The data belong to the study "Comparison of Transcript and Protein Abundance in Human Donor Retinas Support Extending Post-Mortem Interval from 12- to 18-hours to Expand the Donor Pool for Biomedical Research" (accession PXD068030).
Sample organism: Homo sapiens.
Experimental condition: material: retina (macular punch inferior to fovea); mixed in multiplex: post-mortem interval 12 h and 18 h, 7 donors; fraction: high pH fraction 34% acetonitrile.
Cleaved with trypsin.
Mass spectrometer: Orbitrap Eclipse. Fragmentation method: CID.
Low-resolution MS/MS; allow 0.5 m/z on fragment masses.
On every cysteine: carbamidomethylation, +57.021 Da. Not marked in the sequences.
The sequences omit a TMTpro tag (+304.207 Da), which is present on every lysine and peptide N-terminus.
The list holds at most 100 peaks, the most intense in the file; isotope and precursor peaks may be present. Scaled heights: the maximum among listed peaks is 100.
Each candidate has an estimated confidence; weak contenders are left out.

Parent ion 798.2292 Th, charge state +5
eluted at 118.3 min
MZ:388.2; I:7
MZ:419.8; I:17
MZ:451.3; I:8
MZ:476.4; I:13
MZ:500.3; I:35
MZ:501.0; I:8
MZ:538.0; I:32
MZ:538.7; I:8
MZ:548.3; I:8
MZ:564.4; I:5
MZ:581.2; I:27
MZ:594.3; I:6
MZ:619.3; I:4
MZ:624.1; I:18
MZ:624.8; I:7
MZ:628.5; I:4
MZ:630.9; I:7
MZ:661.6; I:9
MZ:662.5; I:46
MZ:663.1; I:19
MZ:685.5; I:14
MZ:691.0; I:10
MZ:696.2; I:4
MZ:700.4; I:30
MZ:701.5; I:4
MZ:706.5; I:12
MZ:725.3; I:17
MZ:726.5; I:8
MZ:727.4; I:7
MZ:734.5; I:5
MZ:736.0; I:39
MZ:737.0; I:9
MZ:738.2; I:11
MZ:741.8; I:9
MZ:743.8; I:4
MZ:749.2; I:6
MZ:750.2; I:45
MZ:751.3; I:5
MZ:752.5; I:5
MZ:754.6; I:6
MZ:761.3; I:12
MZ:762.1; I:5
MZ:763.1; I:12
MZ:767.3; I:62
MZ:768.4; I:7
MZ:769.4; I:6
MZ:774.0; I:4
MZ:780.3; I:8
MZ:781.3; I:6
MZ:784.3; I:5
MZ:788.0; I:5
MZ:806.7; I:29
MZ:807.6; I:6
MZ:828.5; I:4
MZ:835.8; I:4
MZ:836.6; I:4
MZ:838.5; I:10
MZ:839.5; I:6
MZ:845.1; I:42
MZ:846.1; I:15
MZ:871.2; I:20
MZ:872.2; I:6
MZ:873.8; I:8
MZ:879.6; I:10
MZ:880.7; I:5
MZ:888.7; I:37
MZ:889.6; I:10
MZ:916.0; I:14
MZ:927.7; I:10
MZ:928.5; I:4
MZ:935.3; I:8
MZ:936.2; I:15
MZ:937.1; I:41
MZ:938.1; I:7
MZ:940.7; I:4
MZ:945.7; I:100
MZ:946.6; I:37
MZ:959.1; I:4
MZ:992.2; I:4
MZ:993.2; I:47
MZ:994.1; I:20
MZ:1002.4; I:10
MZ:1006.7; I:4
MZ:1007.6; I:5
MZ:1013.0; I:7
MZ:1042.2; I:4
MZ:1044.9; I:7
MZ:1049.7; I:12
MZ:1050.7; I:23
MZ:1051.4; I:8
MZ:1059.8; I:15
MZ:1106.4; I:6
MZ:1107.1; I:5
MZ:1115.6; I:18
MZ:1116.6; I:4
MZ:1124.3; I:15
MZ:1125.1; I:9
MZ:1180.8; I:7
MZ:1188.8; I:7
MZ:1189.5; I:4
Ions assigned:
mz,ion
685.5,y13^2
736.0,y14^2 +T
845.1,y16^2 +SM
888.7,y17^2 +S
945.7,y18^2 +N
1002.4,y19^2 +I
1059.8,y20^2 +D
1124.3,y21^2 +E
1188.8,y22^2 +E
594.3,b3 +AFA
725.3,b4 +M
806.7,b9^2
871.2,b10^2 +E
993.2,b12^2 +ED
879.6,y17-H2O^2
419.8,y7^2 or b5^2
750.2,b8^2 or y21^3
838.5,y7 or b5
1049.7,b13^2 or y10-H2O
726.5,b4 M+1
Suggested sequence: AFAMIIDKLEEDINSSMTNSTAASRPPVTLR (99%)
Elemental formula: C160[13C]14H290N42[15N]4O55S2
Theoretical neutral mass: 3986.1102 Da
Mass error: -0.2 ppm
Explained intensity: 36%
Protein match: Poly(rC)-binding protein 1 (PCBP1, Q15365)
Taxon: Homo sapiens
Observed mass: 3986.110 Da
Residues the ladder does not order: A1-A3, I5-L9, S16-M17, N19-R31